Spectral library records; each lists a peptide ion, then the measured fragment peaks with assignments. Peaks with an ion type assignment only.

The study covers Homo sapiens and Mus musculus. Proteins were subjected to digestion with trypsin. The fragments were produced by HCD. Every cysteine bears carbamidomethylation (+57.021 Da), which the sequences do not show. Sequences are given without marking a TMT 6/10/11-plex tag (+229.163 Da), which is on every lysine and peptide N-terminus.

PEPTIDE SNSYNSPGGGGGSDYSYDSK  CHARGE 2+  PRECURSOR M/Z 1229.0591
Masse 230.169 Int. 72 (whole tag) / Masse 289.208 Int. 10 (a1) / Masse 317.203 Int. 18 (b1) / Masse 376.276 Int. 17 (y1) / Masse 403.247 Int. 12 (a2) / Masse 431.244 Int. 22 (b2) / Masse 463.307 Int. 100 (y2) / Masse 490.280 Int. 14 (a3) / Masse 518.276 Int. 33 (b3) / Masse 578.331 Int. 10 (y3)
Masse 653.347 Int. 22 (a4) / Masse 681.336 Int. 24 (b4) / Masse 741.400 Int. 17 (y4) / Masse 767.382 Int. 15 (a5) / Masse 795.382 Int. 55 (b5) / Masse 828.430 Int. 14 (y5) / Masse 854.419 Int. 29 (a6) / Masse 882.409 Int. 35 (b6) / Masse 991.487 Int. 29 (y6) / Masse 1093.506 Int. 13 (b9)
Masse 1220.549 Int. 19 (p-NH3²⁺) / Masse 1364.609 Int. 9 (y11) / Masse 1421.631 Int. 14 (y12) / Masse 1466.615 Int. 14 (b14) / Masse 1575.705 Int. 33 (y14)
Confidence: 0.99

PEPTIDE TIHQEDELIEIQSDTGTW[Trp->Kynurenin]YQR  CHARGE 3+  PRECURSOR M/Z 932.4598
Masse 110.070 Int. 5 (imm. H) / Masse 175.118 Int. 13 (y1) / Masse 215.138 Int. 6 (internal EL-CO) / Masse 230.169 Int. 7 (whole tag) / Masse 243.132 Int. 6 (internal EL) / Masse 245.075 Int. 5 (internal ED) / Masse 291.182 Int. 4 (b3²⁺) / Masse 292.127 Int. 5 (internal TW[Trp->Kynurenin]) / Masse 303.177 Int. 4 (y2) / Masse 331.217 Int. 10 (b1)
Masse 355.212 Int. 19 (b4²⁺) / Masse 373.134 Int. 3 (internal QED) / Masse 416.306 Int. 4 (a2) / Masse 419.733 Int. 19 (b5²⁺) / Masse 444.301 Int. 19 (b2) / Masse 449.214 Int. 4 (y3-NH3) / Masse 466.240 Int. 7 (y3) / Masse 468.242 Int. 4 (b6-H2O²⁺) / Masse 468.735 Int. 7 (b6-NH3²⁺) / Masse 477.247 Int. 54 (b6²⁺)
Masse 502.177 Int. 4 (internal QEDE) / Masse 532.763 Int. 3 (b7-H2O²⁺) / Masse 533.258 Int. 7 (b7-NH3²⁺) / Masse 541.768 Int. 100 (b7²⁺) / Masse 553.363 Int. 7 (a3) / Masse 581.360 Int. 30 (b3) / Masse 598.310 Int. 31 (b8²⁺) / Masse 598.812 Int. 35 (b8²⁺ 13C) / Masse 656.315 Int. 3 (y4) / Masse 709.417 Int. 7 (b4)
Masse 814.384 Int. 7 (y6) / Masse 915.430 Int. 21 (y7) / Masse 953.485 Int. 9 (b6) / Masse 1030.457 Int. 6 (y8) / Masse 1031.461 Int. 6 (y8 13C) / Masse 1082.528 Int. 13 (b7) / Masse 1117.486 Int. 18 (y9) / Masse 1118.493 Int. 20 (y9 13C) / Masse 1195.614 Int. 8 (b8) / Masse 1196.621 Int. 8 (b8 13C)
Masse 1227.542 Int. 4 (y10-H2O) / Masse 1245.549 Int. 13 (y10) / Masse 1246.554 Int. 15 (y10 13C) / Masse 1358.642 Int. 7 (y11) / Masse 1359.635 Int. 11 (y11 13C) / Masse 1487.674 Int. 5 (y12)
Confidence: 0.90

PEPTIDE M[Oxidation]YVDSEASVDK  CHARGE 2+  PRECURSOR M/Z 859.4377
Masse 230.170 Int. 44 (whole tag) / Masse 376.276 Int. 43 (y1) / Masse 377.206 Int. 7 (b1) / Masse 476.272 Int. 12 (b2-CH4SO) / Masse 491.303 Int. 11 (y2) / Masse 512.273 Int. 1 (a2) / Masse 540.269 Int. 3 (b2) / Masse 575.340 Int. 7 (b3-CH4SO) / Masse 590.372 Int. 4 (y3) / Masse 677.404 Int. 7 (y4)
Masse 690.366 Int. 24 (b4-CH4SO) / Masse 748.440 Int. 9 (y5) / Masse 754.364 Int. 3 (b4) / Masse 777.398 Int. 4 (b5-CH4SO) / Masse 827.440 Int. 100 (p-CH4SO²⁺) / Masse 877.481 Int. 3 (y6) / Masse 906.441 Int. 9 (b6-CH4SO) / Masse 964.514 Int. 18 (y7) / Masse 977.477 Int. 6 (b7-CH4SO) / Masse 1064.513 Int. 5 (b8-CH4SO)
Masse 1079.537 Int. 9 (y8) / Masse 1163.582 Int. 2 (b9-CH4SO) / Masse 1178.605 Int. 4 (y9) / Masse 1278.603 Int. 11 (b10-CH4SO) / Masse 1341.674 Int. 6 (y10)
Confidence: 0.99

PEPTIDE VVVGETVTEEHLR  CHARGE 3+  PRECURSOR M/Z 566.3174
Masse 110.071 Int. 32 (imm. H) / Masse 158.093 Int. 7 (y1-NH3) / Masse 173.128 Int. 18 (internal TV-CO) / Masse 175.118 Int. 58 (y1) / Masse 183.111 Int. 6 (internal TV-H2O) / Masse 187.070 Int. 15 (internal GE) / Masse 201.123 Int. 9 (internal TV) / Masse 230.169 Int. 100 (whole tag) / Masse 288.201 Int. 20 (y2) / Masse 301.243 Int. 12 (a1)
Masse 329.239 Int. 39 (b1) / Masse 425.261 Int. 27 (y3) / Masse 428.307 Int. 53 (b2) / Masse 527.374 Int. 45 (b3) / Masse 536.291 Int. 10 (y4-H2O) / Masse 554.304 Int. 34 (y4) / Masse 584.397 Int. 47 (b4) / Masse 683.347 Int. 31 (y5) / Masse 713.437 Int. 60 (b5) / Masse 784.393 Int. 77 (y6)
Masse 796.473 Int. 22 (b6-H2O) / Masse 797.473 Int. 22 (b6-H2O 13C) / Masse 814.486 Int. 36 (b6) / Masse 883.459 Int. 17 (y7) / Masse 984.509 Int. 12 (y8)
Confidence: 0.99